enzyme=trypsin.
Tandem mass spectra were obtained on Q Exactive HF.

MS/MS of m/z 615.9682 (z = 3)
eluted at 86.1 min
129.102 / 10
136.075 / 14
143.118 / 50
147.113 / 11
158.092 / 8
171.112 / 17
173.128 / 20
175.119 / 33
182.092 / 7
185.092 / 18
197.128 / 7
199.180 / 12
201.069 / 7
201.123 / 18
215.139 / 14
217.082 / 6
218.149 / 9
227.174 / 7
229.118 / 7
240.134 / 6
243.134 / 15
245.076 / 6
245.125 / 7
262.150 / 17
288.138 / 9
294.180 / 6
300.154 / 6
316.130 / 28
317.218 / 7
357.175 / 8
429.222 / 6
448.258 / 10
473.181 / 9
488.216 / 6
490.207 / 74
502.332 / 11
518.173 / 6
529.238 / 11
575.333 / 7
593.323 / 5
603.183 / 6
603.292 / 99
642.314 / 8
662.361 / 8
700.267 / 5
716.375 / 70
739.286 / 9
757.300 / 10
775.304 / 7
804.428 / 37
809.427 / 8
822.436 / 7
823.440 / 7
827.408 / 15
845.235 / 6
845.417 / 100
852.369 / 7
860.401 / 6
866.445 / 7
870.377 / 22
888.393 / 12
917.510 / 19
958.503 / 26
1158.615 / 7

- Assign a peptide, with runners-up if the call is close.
  1. GLGTDEDSLIEIIC(nem)SR 99%

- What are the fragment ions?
  143.118 is a2, 158.092 is y1-NH3, 171.112 is b2, 173.128 is internal SL-CO, 175.119 is y1, 199.180 is internal LI-CO, 201.123 is internal SL, 215.139 is internal IE-CO, 217.082 is internal TD, 227.174 is internal LI, 243.134 is internal IE, 245.076 is internal DE, 245.125 is y2-NH3, 262.150 is y2, 473.181 is y3-NH3, 490.207 is y3, 603.292 is y4, 716.375 is y5, 757.300 is b8-H2O, 775.304 is b8, 827.408 is y6-H2O, 845.417 is y6, 860.401 is a9, 870.377 is b9-H2O, 888.393 is b9, 958.503 is y7, 1158.615 is y9

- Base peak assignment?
  That's y6 at m/z 845.417, in other words the last 6 residues (EIICSR), charge 1+.